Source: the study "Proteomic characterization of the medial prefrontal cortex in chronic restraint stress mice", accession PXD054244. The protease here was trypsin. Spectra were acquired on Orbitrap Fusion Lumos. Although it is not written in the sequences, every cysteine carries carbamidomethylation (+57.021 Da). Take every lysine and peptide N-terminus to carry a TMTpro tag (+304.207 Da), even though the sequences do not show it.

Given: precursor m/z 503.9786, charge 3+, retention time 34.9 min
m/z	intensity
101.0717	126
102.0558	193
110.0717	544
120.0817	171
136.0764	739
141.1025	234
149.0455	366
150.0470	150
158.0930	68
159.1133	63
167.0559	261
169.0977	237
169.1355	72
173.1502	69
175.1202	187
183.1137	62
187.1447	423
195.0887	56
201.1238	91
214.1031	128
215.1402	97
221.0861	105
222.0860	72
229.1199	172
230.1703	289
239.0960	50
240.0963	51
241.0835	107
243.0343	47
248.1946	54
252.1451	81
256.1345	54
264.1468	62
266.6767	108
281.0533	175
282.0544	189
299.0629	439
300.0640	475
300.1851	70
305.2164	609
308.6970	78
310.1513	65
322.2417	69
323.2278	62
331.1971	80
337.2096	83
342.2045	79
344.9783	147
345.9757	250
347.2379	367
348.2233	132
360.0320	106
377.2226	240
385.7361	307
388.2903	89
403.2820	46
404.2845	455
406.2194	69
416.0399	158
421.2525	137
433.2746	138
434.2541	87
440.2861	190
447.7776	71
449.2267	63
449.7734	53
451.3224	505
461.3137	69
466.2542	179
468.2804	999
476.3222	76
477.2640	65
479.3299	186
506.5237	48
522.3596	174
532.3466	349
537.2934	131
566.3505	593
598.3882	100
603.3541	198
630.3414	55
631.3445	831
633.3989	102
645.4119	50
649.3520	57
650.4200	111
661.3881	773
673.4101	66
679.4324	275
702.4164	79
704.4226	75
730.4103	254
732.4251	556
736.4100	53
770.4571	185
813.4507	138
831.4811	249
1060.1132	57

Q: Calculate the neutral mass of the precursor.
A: Neutral mass = 3 × (m/z − 1.00728) = 1508.914 Da.

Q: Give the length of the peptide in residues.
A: 8 residues.

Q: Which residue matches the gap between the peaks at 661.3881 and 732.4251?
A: With a residue mass of 71.0371, alanine (A) matches the gap of 71.0370.

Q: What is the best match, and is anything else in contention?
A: VQEAVLDK
Assignment confidence: almost certain
Competing matches: -

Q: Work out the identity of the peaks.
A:
  101.07 imm Q
  102.06 imm E
  305.22 cleaved tag
  404.28 b1
  451.32 y1
  532.35 b2
  566.35 y2
  633.40 a3
  661.39 b3
  679.43 y3
  732.43 b4

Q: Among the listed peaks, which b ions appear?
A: b1, b2, b3 and b4.

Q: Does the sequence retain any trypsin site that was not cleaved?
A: Count: 0.